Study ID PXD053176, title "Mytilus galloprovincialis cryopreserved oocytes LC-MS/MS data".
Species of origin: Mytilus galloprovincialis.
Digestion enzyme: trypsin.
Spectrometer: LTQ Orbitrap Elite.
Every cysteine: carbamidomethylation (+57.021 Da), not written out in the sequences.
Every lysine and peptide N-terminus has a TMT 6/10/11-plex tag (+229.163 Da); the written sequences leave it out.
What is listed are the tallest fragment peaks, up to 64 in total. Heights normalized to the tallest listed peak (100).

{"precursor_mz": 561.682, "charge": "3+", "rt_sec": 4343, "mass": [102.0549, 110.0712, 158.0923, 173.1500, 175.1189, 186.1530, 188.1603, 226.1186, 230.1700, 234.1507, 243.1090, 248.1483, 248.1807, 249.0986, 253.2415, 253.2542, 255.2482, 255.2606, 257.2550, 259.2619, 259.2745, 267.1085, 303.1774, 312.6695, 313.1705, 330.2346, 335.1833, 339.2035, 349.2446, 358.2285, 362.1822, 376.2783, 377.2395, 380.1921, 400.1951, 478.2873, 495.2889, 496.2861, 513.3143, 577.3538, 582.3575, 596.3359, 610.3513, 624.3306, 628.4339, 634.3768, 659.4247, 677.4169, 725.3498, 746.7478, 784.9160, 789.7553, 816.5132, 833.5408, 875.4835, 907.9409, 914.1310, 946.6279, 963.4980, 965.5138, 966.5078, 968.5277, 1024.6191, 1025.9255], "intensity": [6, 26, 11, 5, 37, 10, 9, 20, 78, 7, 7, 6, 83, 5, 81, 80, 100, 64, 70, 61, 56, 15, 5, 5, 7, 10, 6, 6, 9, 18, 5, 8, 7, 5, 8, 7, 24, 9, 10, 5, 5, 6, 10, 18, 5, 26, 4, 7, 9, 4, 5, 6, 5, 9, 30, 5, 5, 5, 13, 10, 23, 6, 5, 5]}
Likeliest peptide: QHEIISTLKR
ID confidence: 0.99
Theoretical neutral mass: 1682.0245 Da
Matched intensity: 22%
Bond coverage: 6 of 9
Neutral mass: 1682.024 Da
Stretches of unproven order: S6-K9
Annotation: 230.17 [cleaved tag], 175.12 [y1], 110.07 [imm H], 495.29 [b2], 358.23 [b1], 624.33 [b3], 158.09 [y1-NH3], 330.23 [a1], 833.54 [y5], 596.34 [a3], 248.15 [b2 2+], 102.05 [imm E], 816.51 [y5-NH3], 946.63 [y6], 628.43 [y3-NH3], 312.67 [b3 2+]